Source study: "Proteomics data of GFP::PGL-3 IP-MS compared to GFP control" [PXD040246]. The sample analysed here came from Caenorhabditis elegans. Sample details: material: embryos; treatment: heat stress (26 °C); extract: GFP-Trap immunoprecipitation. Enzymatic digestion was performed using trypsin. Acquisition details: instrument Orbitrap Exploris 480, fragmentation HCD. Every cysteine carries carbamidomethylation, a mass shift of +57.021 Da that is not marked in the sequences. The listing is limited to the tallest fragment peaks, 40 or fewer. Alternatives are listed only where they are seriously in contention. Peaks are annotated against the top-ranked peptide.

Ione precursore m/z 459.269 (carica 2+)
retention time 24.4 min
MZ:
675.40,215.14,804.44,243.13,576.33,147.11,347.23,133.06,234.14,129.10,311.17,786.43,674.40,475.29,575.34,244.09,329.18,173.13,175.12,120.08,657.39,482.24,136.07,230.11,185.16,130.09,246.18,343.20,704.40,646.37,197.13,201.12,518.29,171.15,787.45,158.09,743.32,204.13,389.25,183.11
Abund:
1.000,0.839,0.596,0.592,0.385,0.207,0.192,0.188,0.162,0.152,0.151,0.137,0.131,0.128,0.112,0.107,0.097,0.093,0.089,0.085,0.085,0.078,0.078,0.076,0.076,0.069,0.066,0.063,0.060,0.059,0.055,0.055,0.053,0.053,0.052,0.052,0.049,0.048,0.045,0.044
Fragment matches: 129.10: y1-H2O; 130.09: y1-NH3; 147.11: y1; 173.13: internal-VT-CO; 183.11: internal-VT-H2O; 201.12: internal-VT; 215.14: a2; 230.11: internal-TQ; 234.14: y2; 243.13: b2; 311.17: internal-VTQ-H2O; 329.18: internal-VTQ; 347.23: y3; 475.29: y4; 576.33: y5; 657.39: y6-H2O; 675.40: y6; 786.43: y7-H2O; 804.44: y7
Top hit: IEVTQLSK (99%)
Formula: C40H72N10O14
Monoisotopic mass: 916.5229 Da
Matched intensity: 76%
Bonds covered: 7 of 7
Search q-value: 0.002
Protein's organism: Caenorhabditis elegans
Neutral mass: 916.523 Da